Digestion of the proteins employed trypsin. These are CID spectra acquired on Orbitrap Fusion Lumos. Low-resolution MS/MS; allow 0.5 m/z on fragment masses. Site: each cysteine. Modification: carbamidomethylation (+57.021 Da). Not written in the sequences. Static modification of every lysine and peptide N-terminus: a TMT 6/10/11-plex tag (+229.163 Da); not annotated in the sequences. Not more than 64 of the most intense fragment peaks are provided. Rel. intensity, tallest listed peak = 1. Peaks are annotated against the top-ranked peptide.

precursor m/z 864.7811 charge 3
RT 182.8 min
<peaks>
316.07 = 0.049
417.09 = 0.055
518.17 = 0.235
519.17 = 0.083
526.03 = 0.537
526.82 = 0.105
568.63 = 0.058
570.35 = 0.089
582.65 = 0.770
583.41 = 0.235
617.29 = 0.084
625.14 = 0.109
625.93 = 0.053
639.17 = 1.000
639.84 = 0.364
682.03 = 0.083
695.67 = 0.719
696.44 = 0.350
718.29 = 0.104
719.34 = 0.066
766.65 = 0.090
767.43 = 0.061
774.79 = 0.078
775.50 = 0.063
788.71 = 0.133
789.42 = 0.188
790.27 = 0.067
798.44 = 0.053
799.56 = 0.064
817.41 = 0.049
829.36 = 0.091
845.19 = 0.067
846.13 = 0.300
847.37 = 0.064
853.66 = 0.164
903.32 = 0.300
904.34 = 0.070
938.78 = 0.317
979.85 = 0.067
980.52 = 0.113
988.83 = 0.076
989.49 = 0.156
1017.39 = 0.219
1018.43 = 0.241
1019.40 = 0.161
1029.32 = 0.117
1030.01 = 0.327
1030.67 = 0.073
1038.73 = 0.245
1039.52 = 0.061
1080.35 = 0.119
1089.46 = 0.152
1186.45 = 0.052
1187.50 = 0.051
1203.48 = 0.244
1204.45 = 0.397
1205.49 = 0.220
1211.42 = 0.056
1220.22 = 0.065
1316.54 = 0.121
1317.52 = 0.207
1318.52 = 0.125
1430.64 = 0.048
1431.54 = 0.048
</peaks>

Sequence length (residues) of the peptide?
Residue count: 21.

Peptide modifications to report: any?
No, nothing to report.

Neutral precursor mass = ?
2591.321 Da, which is the difference m/z − 1.00728 multiplied by 3.

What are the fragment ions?
b10^2 639.17, b9^2 582.65, b11^2 695.67, b8^2 526.03, y8 903.32, y10 1203.48, y4 518.17, y9 1017.39, y7 789.42, b12^2 788.71, y11 1316.54, y6 718.29, y14^2 829.36, b4 570.35, y5 617.29, y4 M+1 519.17, y8 M+1 904.34, y7 M+1 790.27, y3 417.09, b6 798.44, y10-NH3 1186.45, y2 316.07

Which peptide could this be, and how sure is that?
IVGAPMHDLLLWNNATVTTCH
Certainty: 99%
Also possible: none found

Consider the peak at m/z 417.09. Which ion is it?
m/z 417.09, ion y3, the last 3 residues (TCH), charge 1+.

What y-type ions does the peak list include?
y2, y3, y4, y5, y6, y7, y8, y9, y10, y11 and y14.